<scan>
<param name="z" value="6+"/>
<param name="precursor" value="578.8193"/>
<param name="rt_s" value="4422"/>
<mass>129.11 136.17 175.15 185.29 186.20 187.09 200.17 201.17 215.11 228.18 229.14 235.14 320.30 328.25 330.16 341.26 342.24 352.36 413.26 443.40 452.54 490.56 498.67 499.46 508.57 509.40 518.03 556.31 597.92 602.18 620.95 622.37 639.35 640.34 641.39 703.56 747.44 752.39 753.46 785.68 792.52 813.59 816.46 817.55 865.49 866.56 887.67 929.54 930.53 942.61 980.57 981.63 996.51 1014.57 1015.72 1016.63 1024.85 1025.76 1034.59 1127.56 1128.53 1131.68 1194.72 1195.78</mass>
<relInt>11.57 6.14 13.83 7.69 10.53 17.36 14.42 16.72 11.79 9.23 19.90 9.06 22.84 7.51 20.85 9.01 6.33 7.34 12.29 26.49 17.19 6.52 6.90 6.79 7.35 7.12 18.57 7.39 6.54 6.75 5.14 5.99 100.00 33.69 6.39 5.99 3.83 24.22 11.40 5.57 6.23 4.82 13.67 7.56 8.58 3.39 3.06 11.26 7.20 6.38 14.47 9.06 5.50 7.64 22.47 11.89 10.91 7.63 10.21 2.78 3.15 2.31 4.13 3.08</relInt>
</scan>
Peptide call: KKPHIVISMPQDFRPVSSIIDVDILPETHR (firm, 99%)
Mods: none
Molecular formula: C156H255N43O44S
Monoisotopic mass: 3466.8759 Da
Precursor mass error: -1.1 ppm
Share of listed intensity explained: 56%
From protein: Partitioning defective 6 homolog beta (PARD6B, Q9BYG5)
Protein's organism: Homo sapiens
Observed mass: 3466.872 Da
Residues the ladder does not order: P3-V6, Q11-S18, D21-V22, P26-E27, T28-H29
Identified fragments:
639.35	y5
640.34	y5 13C
752.39	y6
320.30	y5++
1015.72	b18-H2O++
229.14	a2
518.03	b9++
452.54	b8++
980.57	y8
175.15	y1
816.46	b7
413.26	y3
129.11	b2++
753.46	y6 13C
1024.85	b18++
1034.59	b9
981.63	y8 13C
865.49	y7
817.55	b7 13C
352.36	b6++
703.56	b6
622.37	y5-NH3
1194.72	y10
866.56	y7 13C
1195.78	y10 13C
1131.68	b10

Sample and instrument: Source species: Homo sapiens. Digested with trypsin. MS instrument: Orbitrap Fusion | fragmentation: HCD. MS2 resolution: low (0.5 m/z tolerance).